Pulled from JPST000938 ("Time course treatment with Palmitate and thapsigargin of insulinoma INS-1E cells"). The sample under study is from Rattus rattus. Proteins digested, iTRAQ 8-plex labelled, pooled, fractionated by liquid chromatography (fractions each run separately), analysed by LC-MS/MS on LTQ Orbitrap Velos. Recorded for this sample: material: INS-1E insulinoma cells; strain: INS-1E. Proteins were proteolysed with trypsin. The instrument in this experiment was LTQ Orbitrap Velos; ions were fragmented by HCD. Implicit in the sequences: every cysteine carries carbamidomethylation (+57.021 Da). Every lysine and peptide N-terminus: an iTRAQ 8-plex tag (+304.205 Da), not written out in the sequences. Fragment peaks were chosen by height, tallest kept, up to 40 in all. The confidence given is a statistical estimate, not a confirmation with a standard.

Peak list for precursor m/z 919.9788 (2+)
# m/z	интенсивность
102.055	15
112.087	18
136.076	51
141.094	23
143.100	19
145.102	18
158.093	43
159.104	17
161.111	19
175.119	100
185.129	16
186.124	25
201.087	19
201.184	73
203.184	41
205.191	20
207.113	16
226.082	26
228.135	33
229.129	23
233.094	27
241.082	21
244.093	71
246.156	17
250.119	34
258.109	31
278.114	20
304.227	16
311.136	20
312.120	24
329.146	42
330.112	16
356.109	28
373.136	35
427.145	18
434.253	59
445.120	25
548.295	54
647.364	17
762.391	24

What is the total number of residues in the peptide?
Residue count: 13.

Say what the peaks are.
y1 = 175.119, b1 = 434.253, b2 = 548.295, immonium Y = 136.076, y1-NH3 = 158.093, internal NVD = 329.146, internal DQE = 373.136, b4 = 762.391, y2-NH3 = 229.129, immonium R-NH3 = 112.087, y2 = 246.156, b3 = 647.364, immonium E = 102.055

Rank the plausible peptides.
ENVDQEALLNYAR [0.99]

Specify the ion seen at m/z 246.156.
What appears at m/z 246.156 is y2, namely the last 2 residues (AR), charge 1+.

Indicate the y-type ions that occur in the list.
y1 and y2.

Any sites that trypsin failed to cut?
No site was missed.

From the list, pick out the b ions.
b1, b2, b3 and b4.